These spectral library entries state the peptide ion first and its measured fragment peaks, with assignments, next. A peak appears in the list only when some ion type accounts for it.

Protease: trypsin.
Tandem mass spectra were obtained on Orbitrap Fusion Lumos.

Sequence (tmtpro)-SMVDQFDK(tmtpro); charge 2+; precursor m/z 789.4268
x=305.2146 y=285 intact tag
x=392.2455 y=326 b1+
x=451.3195 y=915 y1+
x=495.2908 y=129 a2+
x=523.2868 y=379 b2+
x=566.3458 y=222 y2+
x=594.3586 y=88 a3+
x=622.3536 y=432 b3+
x=713.4112 y=283 y3+
x=737.3807 y=999 b4+
x=780.4146 y=191 p-H2O++
x=824.4458 y=163 y4-NH3+
x=841.4703 y=457 y4+
x=865.4440 y=346 b5+
x=956.5001 y=355 y5+
x=1012.5133 y=164 b6+
x=1055.5702 y=196 y6+
x=1127.5299 y=497 b7+
x=1186.6135 y=123 y7+
Match probability: 0.99